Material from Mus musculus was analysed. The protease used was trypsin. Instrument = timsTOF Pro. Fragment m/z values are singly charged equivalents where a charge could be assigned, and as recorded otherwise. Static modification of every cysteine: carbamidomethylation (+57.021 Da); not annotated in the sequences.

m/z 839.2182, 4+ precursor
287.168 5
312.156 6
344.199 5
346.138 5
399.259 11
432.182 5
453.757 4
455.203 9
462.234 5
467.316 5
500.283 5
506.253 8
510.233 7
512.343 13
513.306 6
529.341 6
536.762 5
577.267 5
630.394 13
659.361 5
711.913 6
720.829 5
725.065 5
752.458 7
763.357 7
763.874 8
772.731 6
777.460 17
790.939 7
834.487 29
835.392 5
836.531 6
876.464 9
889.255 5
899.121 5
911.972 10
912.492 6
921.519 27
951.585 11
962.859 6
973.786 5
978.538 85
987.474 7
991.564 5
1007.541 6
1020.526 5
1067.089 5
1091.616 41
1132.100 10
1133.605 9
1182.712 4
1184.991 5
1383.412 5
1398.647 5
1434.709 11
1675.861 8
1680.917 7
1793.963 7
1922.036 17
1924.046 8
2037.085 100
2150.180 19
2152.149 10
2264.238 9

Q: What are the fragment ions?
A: 2037.085 [b18+], 978.538 [y9+], 1091.616 [y10+], 834.487 [y7+], 921.519 [y8+], 2150.180 [b19+], 1922.036 [b17+], 777.460 [y6+], 512.343 [b5+], 630.394 [y5+], 399.259 [b4+], 951.585 [b9+], 1680.917 [b15+], 1793.963 [b16+], 312.156 [PDV internal], 711.913 [b13++], 529.341 [y4+], 1067.089 [b19-NH3++]

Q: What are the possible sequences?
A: TLALIKPDVVDKEEEIQDIILGSGFTIIQR
Certainty: 99%
Not ruled out: none found

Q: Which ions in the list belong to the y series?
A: y4, y5, y6, y7, y8, y9 and y10.